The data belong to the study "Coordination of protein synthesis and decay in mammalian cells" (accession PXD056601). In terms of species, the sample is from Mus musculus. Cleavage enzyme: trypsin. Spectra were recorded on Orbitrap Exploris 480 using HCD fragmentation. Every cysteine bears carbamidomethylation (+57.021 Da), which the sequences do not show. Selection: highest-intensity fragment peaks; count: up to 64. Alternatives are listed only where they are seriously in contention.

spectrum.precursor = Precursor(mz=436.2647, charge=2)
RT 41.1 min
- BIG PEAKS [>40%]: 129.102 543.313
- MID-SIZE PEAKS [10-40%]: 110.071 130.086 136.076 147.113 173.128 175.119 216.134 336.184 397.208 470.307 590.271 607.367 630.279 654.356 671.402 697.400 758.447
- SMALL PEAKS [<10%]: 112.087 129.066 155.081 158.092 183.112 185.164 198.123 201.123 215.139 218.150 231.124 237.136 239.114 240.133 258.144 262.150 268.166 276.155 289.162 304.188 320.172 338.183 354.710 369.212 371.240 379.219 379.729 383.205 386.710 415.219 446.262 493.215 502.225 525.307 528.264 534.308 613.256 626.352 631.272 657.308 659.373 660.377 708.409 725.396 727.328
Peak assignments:
- y(1)-18, 129.102
- y(5), 543.313
- y(7), 758.447
- y(1)-17, 130.086
- y(1), 147.113
- internal PGLE, 397.208
- y(6), 671.402
- a(2), 173.128
- y(5)-18, 525.307
- internal PGL, 268.166
- y(2)-18, 258.144
- y(4), 446.262
- b(2), 201.123
- y(2), 276.155
- y(7)^2, 379.729
- b(2)-18, 183.112
Assignment: ISKPGLEK
Estimated confidence: very high
Alternative assignments: none
Modified residues: none
Calculated monoisotopic mass: 870.5175 Da
Explained intensity: 48%
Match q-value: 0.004
Residues whose order the peaks leave open: G5-L6